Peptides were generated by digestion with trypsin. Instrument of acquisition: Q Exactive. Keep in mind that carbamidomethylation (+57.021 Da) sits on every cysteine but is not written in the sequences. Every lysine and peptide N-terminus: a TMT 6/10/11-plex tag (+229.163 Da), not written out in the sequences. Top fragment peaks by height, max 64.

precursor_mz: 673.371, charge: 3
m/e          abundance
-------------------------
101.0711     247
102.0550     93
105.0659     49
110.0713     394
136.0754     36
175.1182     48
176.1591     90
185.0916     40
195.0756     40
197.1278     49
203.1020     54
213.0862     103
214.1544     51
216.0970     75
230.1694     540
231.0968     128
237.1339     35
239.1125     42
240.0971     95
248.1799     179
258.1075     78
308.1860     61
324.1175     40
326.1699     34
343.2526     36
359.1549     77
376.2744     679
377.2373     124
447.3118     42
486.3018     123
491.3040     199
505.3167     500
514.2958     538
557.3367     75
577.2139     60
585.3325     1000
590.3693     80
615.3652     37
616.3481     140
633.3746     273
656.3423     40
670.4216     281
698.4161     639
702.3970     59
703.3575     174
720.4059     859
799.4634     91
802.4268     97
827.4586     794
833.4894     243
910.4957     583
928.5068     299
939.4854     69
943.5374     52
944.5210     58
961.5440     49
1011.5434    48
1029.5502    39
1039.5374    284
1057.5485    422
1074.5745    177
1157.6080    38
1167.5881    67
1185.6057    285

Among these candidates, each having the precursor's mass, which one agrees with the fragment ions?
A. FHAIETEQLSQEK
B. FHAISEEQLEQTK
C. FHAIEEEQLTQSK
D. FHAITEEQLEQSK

A.

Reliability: 99%
Peaks accounted for: imm Q (101.0711); imm E (102.0550); imm H (110.0713); int. ET-CO (203.1020); int. ET-H2O (213.0862); int. SQ (216.0970); intact tag (230.1694); int. ET (231.0968); int. EQ-H2O (240.0971); int. EQ (258.1075); y3-H2O^2 (308.1860); int. TEQ (359.1549); y1 (376.2744); b1 (377.2373); a2 (486.3018); y2 (505.3167); b2 (514.2958); a3 (557.3367); b3 (585.3325); y3-H2O (615.3652); y3-NH3 (616.3481); y3 (633.3746); a4 (670.4216); b4 (698.4161); y4-H2O (702.3970); y4 (720.4059); a5 (799.4634); b5 (827.4586); y5 (833.4894); b6-H2O (910.4957); b6 (928.5068); y6-H2O (943.5374); y6-NH3 (944.5210); y6 (961.5440); a7 (1029.5502); b7-H2O (1039.5374); b7 (1057.5485); a8 (1157.6080); b8-H2O (1167.5881); b8 (1185.6057)